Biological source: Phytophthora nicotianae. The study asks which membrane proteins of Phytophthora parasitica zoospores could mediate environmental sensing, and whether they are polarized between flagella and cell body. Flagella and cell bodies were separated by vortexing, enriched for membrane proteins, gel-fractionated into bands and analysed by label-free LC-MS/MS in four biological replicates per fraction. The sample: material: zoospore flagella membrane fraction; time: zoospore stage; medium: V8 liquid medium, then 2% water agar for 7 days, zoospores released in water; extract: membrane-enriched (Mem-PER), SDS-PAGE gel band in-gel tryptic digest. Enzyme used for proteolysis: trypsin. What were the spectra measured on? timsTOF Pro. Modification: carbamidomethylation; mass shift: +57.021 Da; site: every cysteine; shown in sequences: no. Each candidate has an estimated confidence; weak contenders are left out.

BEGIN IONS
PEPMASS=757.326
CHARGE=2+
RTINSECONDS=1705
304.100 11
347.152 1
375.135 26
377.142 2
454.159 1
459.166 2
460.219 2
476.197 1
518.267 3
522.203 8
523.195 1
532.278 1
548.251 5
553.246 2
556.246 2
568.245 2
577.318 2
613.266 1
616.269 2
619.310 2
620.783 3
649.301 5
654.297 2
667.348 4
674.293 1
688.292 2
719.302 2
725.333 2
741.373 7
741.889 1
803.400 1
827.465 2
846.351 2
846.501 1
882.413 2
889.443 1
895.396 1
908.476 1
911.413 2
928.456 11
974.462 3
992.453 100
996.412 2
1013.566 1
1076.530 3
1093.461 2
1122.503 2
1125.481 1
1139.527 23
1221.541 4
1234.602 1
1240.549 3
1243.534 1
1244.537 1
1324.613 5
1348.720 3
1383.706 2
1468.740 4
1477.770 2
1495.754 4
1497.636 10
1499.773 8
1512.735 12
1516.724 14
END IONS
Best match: [+42.0106]-M[+15.9949]NAFPM[+15.9949]ETGWQK, 99%
Cleavages seen: 7 of 11
Peak identities: 304.100 b2, 375.135 b3, 518.267 y4, 522.203 b4, 619.310 y5, 654.297 y11-NH3^2, 725.333 parent-CH4SO^2, 895.396 y7, 928.456 y8-CH4SO, 992.453 y8, 1122.503 y9-NH3, 1139.527 y9, 1324.613 y11